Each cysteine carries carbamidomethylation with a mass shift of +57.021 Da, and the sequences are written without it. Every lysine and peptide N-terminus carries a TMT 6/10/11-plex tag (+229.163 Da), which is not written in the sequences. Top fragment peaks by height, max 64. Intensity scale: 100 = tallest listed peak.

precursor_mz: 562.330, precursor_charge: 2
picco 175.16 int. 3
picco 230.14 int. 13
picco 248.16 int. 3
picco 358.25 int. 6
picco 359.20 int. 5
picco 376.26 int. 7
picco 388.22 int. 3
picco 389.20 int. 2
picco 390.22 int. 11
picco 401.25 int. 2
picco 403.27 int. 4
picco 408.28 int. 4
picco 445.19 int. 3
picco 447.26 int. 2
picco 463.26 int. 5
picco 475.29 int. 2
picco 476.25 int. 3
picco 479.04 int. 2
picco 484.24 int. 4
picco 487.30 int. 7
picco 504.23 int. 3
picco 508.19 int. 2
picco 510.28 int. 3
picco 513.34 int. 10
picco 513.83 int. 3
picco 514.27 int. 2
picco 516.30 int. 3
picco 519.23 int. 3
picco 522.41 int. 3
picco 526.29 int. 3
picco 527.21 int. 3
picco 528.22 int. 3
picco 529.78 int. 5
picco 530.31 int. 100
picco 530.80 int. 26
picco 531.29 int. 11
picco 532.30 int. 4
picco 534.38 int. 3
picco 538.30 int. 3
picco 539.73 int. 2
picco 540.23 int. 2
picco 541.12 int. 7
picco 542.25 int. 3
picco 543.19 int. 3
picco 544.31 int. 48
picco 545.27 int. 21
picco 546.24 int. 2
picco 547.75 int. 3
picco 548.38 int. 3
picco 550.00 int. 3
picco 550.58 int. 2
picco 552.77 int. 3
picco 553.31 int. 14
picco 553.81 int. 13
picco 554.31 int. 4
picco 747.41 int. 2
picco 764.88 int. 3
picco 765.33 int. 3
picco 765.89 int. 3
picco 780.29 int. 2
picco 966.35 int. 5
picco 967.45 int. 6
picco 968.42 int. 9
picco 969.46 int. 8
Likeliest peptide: NIHGNALR
Conf.: 0.75
Labelled peaks: y1 175.16 | y5-NH3 513.34 | y5 530.31 | precursor-H2O^2 553.31 | b5-H2O 747.41 | b5 765.33

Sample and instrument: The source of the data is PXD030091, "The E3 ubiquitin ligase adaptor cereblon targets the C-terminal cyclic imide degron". Species in the dataset: Homo sapiens and Bos taurus. Conditions of this sample: strain: HEK293T; material: cells. The proteins were cleaved with trypsin. Mass spectrometer: Orbitrap Fusion Lumos. Fragmentation method: CID. Fragment m/z values are accurate only to about 0.5.